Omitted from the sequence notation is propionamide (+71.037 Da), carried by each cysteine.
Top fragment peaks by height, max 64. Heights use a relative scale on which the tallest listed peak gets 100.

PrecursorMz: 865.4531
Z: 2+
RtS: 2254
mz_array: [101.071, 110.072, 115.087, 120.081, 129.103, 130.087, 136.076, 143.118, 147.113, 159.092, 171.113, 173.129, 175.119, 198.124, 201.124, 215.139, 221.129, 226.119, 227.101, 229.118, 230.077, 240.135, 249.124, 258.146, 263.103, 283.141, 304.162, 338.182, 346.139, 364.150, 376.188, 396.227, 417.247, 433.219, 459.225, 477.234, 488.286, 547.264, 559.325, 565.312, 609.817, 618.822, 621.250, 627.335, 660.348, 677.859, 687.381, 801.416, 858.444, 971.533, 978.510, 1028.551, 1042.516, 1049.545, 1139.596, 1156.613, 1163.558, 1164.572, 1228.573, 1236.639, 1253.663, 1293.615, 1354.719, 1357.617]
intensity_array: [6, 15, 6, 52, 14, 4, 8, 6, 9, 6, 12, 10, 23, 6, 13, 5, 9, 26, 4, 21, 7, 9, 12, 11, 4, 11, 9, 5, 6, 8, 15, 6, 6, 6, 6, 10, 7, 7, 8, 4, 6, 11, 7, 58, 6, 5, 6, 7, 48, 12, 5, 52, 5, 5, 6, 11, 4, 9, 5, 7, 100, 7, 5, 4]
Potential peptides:
  LDFTPQGLGNQAAIER | 99%
Theoretical neutral mass: 1728.8795 Da
Mass error: +7.0 ppm
Intensity explained: 75%
Bonds covered: 14 of 15
Order not shown by the fragments: L1-D2
Assignments: 175.12 [y1], 304.16 [y2], 417.25 [y3], 488.29 [y4], 559.33 [y5], 687.38 [y6], 801.42 [y7], 858.44 [y8], 971.53 [y9], 1028.55 [y10], 1156.61 [y11], 1253.66 [y12], 627.34 [y12++], 1354.72 [y13], 677.86 [y13++], 229.12 [b2], 376.19 [b3], 477.23 [b4], 1236.64 [y12-NH3], 618.82 [y12-NH3++], 459.23 [b4-H2O], 201.12 [a2], 143.12 [internal GL-CO], 171.11 [internal GL], 198.12 [internal PQ-CO], 221.13 [internal FT-CO], 226.12 [internal PQ], 249.12 [internal FT], 263.10 [internal DF], 283.14 [internal PQG], 346.14 [internal DFT-H2O], 364.15 [internal DFT], 396.23 [internal PQGL], 101.07 [imm. Q], 120.08 [imm. F]

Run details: The protease here was trypsin. Mass spectrometer: Q Exactive.